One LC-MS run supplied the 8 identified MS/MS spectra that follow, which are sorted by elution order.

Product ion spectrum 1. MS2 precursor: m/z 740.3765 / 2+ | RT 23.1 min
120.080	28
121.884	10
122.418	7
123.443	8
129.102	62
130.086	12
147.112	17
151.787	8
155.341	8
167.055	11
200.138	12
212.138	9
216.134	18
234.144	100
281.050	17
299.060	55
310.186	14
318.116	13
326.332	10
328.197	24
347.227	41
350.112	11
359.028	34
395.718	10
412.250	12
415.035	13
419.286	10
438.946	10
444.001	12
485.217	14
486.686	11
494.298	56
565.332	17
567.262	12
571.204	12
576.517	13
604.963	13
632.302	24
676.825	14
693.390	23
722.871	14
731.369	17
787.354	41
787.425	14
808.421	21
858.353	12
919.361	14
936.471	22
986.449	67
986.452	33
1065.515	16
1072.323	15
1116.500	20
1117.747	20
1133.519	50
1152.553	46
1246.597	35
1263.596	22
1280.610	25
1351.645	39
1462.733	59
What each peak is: 147.112 y1 | 234.144 y2 | 347.227 y3 | 494.298 y4 | 565.332 y5 | 693.390 y6 | 808.421 y7 | 936.471 y8 | 1065.515 y9 | 1152.553 y10 | 1280.610 y11 | 1351.645 y12 | 200.138 b2 | 328.197 b3 | 787.354 b7 | 986.452 b9 | 1133.519 b10 | 567.262 b10(2+) | 1246.597 b11 | 129.102 y1-H2O | 130.086 y1-NH3 | 216.134 y2-H2O | 1263.596 y11-NH3 | 632.302 y11-NH3(2+) | 310.186 b3-H2O | 485.217 b9-NH3(2+) | 1116.500 b10-NH3 | 731.369 precursor-H2O(2+) | 120.080 F immonium
Putative peptide: KAQSEQDQAFLSK
Est. probability: 99%
Monoisotopic mass: 1478.7365 Da; Explained intensity: 61%; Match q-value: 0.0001

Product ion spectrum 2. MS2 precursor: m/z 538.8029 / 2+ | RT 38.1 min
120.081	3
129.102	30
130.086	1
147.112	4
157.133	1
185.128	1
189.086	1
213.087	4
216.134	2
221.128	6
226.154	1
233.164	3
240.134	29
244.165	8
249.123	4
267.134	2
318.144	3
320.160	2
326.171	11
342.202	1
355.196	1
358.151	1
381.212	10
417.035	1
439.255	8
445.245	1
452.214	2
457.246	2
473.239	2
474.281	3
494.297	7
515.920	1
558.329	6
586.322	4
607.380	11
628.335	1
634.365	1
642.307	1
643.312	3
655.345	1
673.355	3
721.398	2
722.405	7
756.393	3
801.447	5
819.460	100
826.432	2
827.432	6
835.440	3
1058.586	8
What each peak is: 147.112 y1 | 381.212 y3 | 494.297 y4 | 607.380 y5 | 722.405 y6 | 819.460 y7 | 474.281 y8(2+) | 355.196 b3 | 129.102 y1-H2O | 130.086 y1-NH3 | 216.134 y2-H2O | 801.447 y7-H2O | 240.134 b2-H2O | 452.214 b4-H2O | 826.432 b7-NH3 | 213.087 int PD | 226.154 int KP | 326.171 int PDL | 342.202 int DLL | 439.255 int PDLL | 586.322 int PDLLF | 673.355 int PDLLFS | 120.081 F immonium
Putative peptide: EKPDLLFSK
Est. probability: 99%
Monoisotopic mass: 1075.5914 Da; Explained intensity: 77%; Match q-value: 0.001

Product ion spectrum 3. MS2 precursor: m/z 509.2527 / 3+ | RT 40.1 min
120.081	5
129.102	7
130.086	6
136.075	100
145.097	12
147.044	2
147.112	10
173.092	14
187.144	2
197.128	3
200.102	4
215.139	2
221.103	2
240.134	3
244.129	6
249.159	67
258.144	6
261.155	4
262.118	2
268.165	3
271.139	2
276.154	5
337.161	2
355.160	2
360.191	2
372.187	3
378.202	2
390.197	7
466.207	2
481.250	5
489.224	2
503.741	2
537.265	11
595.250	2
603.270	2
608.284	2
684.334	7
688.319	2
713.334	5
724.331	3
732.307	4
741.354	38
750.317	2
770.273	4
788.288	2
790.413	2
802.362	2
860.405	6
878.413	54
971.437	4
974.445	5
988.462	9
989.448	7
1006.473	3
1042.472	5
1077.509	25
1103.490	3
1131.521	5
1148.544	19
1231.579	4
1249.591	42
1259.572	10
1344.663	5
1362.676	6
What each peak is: 147.112 y1 | 276.154 y2 | 390.197 y3 | 537.265 y4 | 684.334 y5 | 741.354 y6 | 878.413 y7 | 1006.473 y8 | 503.741 y8(2+) | 1077.509 y9 | 1148.544 y10 | 1249.591 y11 | 1362.676 y12 | 378.202 b3 | 129.102 y1-H2O | 130.086 y1-NH3 | 258.144 y2-H2O | 372.187 y3-H2O | 724.331 y6-NH3 | 860.405 y7-H2O | 988.462 y8-H2O | 989.448 y8-NH3 | 1131.521 y10-NH3 | 1231.579 y11-H2O | 1344.663 y12-H2O | 360.191 b3-H2O | 249.159 a2 | 145.097 int TA-CO | 173.092 int TA | 187.144 int LT-CO | 197.128 int LT-H2O | 200.102 int AQ | 215.139 int LT | 244.129 int TAA | 262.118 int FN | 271.139 int AAQ | 337.161 int AQH | 466.207 int GFFN | 489.224 int HGFF | 120.081 F immonium | 136.075 Y immonium
Putative peptide: YLTAAQHGFFNEK
Est. probability: 99%
Monoisotopic mass: 1524.7361 Da; Explained intensity: 87%; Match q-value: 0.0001

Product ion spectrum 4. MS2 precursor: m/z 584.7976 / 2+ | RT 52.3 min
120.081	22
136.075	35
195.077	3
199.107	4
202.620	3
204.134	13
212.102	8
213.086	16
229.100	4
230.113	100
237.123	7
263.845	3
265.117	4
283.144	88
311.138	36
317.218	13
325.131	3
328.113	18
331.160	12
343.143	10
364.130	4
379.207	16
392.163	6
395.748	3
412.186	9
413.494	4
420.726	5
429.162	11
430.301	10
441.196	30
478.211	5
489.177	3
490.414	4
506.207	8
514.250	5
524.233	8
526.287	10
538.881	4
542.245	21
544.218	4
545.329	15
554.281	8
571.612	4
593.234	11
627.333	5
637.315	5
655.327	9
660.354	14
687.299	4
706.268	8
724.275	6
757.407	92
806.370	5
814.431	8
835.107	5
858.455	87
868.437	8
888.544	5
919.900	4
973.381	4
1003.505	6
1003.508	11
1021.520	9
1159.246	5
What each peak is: 204.134 y2 | 317.218 y3 | 430.301 y4 | 545.329 y5 | 660.354 y6 | 757.407 y7 | 379.207 y7(2+) | 858.455 y8 | 1021.520 y9 | 311.138 b2 | 412.186 b3 | 420.726 y8-H2O(2+) | 1003.508 y9-H2O | 283.144 a2 | 199.107 int TP | 213.086 int PD | 237.123 int YT-CO | 265.117 int YT | 328.113 int PDD | 429.162 int TPDD | 441.196 int PDDI | 554.281 int PDDII | 120.081 F immonium | 136.075 Y immonium
Putative peptide: FYTPDDIIGK
Est. probability: 99%
Monoisotopic mass: 1167.5812 Da; Explained intensity: 63%; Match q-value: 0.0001

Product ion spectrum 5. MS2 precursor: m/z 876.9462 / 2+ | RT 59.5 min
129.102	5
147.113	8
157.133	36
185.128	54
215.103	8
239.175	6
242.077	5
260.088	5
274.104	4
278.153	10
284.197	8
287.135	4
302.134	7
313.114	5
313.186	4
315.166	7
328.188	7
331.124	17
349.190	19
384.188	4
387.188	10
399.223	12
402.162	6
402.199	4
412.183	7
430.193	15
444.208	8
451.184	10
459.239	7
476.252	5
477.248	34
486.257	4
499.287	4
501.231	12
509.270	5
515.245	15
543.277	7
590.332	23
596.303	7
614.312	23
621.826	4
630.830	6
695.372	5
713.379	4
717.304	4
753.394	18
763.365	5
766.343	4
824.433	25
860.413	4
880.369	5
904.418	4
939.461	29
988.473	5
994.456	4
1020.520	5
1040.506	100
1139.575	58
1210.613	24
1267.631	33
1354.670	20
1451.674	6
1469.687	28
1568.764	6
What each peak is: 147.113 y1 | 278.153 y2 | 349.190 y3 | 477.248 y4 | 590.332 y5 | 753.394 y6 | 824.433 y7 | 939.461 y8 | 1040.506 y9 | 1139.575 y10 | 1210.613 y11 | 1267.631 y12 | 1354.670 y13 | 1469.687 y14 | 1568.764 y15 | 185.128 b2 | 284.197 b3 | 399.223 b4 | 486.257 b5 | 543.277 b6 | 614.312 b7 | 713.379 b8 | 129.102 y1-H2O | 459.239 y4-H2O | 1451.674 y14-H2O | 596.303 b7-H2O | 695.372 b8-H2O | 157.133 a2 | 215.103 int VD | 242.077 int DSG-H2O | 260.088 int DSG | 302.134 int VDS | 313.186 int IQA | 315.166 int SGAV | 328.188 int LVD | 331.124 int DSGA | 387.188 int AVTD | 451.184 int TDAY | 476.252 int AYIQ
Putative peptide: ALVDSGAVTDAYIQAMK
Est. probability: 99%
Monoisotopic mass: 1751.8764 Da; Explained intensity: 82%; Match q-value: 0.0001

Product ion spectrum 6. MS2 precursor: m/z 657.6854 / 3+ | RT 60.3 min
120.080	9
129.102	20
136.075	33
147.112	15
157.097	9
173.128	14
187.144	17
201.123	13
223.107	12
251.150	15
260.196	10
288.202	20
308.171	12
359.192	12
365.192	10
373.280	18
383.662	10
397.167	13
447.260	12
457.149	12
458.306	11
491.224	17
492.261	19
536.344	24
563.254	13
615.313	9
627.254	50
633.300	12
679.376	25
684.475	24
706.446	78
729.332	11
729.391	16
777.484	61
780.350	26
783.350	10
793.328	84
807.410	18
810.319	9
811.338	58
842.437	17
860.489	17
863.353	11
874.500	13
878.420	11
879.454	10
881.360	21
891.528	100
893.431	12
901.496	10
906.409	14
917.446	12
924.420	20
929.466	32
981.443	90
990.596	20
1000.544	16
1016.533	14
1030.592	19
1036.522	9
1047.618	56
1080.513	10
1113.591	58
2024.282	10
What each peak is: 147.112 y1 | 260.196 y2 | 373.280 y3 | 187.144 y3(2+) | 536.344 y4 | 706.446 y6 | 777.484 y7 | 891.528 y8 | 990.596 y9 | 1047.618 y10 | 308.171 b3 | 365.192 b4 | 627.254 b6 | 811.338 b8 | 924.420 b9 | 981.443 b10 | 491.224 b10(2+) | 1080.513 b11 | 633.300 b13(2+) | 129.102 y1-H2O | 874.500 y8-NH3 | 1030.592 y10-NH3 | 563.254 b6-CH4SO | 793.328 b8-H2O | 397.167 b8-H2O(2+) | 906.409 b9-H2O | 917.446 b10-CH4SO | 157.097 int GV | 173.128 int SI-CO | 201.123 int SI | 447.260 int GLYL | 457.149 int HGM[Oxidation]D | 136.075 Y immonium
Putative peptide: AVHGM[Oxidation]DPSIGVNAGLYLLK
Est. probability: 99%
Monoisotopic mass: 1970.0295 Da; Explained intensity: 66%; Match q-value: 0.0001
Probably co-isolated: EHGLDEEAYSYYLDLR (3+, m/z 658.30): 288.202 y2 | 679.376 y5 | 842.437 y6 | 881.360 b8 | 929.466 y7

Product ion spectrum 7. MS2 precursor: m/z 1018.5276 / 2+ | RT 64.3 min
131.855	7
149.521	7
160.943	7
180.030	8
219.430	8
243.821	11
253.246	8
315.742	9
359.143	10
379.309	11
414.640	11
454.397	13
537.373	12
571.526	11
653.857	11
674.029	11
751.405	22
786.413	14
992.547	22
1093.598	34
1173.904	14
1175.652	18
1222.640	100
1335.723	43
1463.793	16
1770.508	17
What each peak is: 751.405 y6 | 992.547 y9 | 1093.598 y10 | 1222.640 y11 | 1335.723 y12 | 1463.793 y13
Putative peptide: LVDMNQIETGAIYIQATR
Est. probability: 90%
Monoisotopic mass: 2035.0408 Da; Explained intensity: 52%; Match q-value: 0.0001

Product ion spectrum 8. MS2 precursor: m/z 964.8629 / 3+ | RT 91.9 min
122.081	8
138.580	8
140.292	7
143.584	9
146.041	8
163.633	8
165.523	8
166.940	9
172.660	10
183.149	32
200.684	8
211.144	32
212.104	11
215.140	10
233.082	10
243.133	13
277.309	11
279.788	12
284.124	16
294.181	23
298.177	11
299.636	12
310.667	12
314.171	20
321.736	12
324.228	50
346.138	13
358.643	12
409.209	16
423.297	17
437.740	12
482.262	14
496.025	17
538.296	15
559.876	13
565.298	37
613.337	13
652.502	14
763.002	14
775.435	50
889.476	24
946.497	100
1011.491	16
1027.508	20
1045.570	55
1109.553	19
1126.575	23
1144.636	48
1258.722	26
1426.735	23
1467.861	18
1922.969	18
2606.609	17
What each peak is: 294.181 y2 | 409.209 y3 | 565.298 y5 | 775.435 y7 | 889.476 y8 | 946.497 y9 | 1045.570 y10 | 1144.636 y11 | 1467.861 y14 | 243.133 b2 | 314.171 b3 | 1027.508 b10 | 1126.575 b11 | 1109.553 b11-NH3 | 215.140 a2 | 183.149 int PI-CO | 211.144 int PI | 212.104 int NP | 284.124 int GEP | 324.228 int PIL | 423.297 int PILV | 482.262 int PLGVD
Putative peptide: EIAIGDSNNLVLGEPILVVGNPLGVDFK
Est. probability: 90%
Monoisotopic mass: 2891.5644 Da; Explained intensity: 63%; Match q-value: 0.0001

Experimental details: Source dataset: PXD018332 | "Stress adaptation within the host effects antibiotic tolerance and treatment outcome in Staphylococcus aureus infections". organism=Staphylococcus aureus. The study asks how host-mediated stress (acidic pH, neutrophils, murine abscesses) and antibiotic treatment promote antibiotic-tolerant persisters in Staphylococcus aureus. Proteomics of insoluble protein fractions was used to link protein aggregation with dormancy and regrowth. Conditions of this sample: extract: insoluble protein fraction, trypsin digest. The digest was prepared with trypsin. Acquisition was done on Q Exactive.